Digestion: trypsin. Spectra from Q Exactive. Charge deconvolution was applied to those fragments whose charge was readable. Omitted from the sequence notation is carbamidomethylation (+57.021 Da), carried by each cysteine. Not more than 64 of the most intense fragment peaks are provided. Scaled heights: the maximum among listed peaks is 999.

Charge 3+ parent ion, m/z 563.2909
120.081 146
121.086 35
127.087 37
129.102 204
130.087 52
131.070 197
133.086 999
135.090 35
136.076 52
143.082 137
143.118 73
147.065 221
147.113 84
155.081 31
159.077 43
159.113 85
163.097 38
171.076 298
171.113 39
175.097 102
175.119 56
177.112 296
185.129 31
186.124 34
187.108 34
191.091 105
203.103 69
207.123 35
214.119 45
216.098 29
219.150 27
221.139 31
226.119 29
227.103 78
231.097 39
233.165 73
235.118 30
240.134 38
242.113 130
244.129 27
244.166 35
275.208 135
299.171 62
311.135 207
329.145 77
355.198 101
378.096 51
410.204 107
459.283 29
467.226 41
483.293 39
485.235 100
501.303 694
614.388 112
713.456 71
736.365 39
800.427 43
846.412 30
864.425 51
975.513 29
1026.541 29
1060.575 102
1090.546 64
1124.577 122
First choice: [+26.0157]-SGASVGIDDM[+15.9949]VIPEKK (very likely)
PTMs: an acetaldehyde adduct on the N-terminus and oxidation on M10
Intensity explained: 44%
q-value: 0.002
Neutral mass: 1686.851 Da
Residues the ladder does not order: S1-G2, V5-G6, D9-M10, P13-E14
Peaks accounted for:
120.081 146 ?
121.086 35 ?
127.087 37 ?
129.102 204 y1-H2O+
130.087 52 y1-NH3+
131.070 197 ?
133.086 999 ?
135.090 35 ?
136.076 52 ?
143.082 137 a2+
143.118 73 ?
147.065 221 ?
147.113 84 y1+
155.081 31 ?
159.077 43 ?
159.113 85 ?
163.097 38 ?
171.076 298 b2+
171.113 39 ?
175.097 102 ?
175.119 56 ?
177.112 296 ?
185.129 31 ?
186.124 34 ?
187.108 34 ?
191.091 105 ?
203.103 69 ?
207.123 35 ?
214.119 45 a3+
216.098 29 GAS internal
219.150 27 ?
221.139 31 ?
226.119 29 SVG-H2O internal
227.103 78 ?
231.097 39 ?
233.165 73 ?
235.118 30 ?
240.134 38 ?
242.113 130 b3+
244.129 27 SVG internal
244.166 35 ?
275.208 135 y2+
299.171 62 ?
311.135 207 b4-H2O+
329.145 77 b4+
355.198 101 PEK internal
378.096 51 DDM[+15.9949] internal
410.204 107 b5-H2O+
459.283 29 ?
467.226 41 b6-H2O+
483.293 39 y4-H2O+
485.235 100 b6+
501.303 694 y4+
614.388 112 y5+
713.456 71 y6+
736.365 39 ?
800.427 43 ?
846.412 30 ?
864.425 51 ?
975.513 29 y8+
1026.541 29 y9-CH4SO+
1060.575 102 ?
1090.546 64 y9+
1124.577 122 ?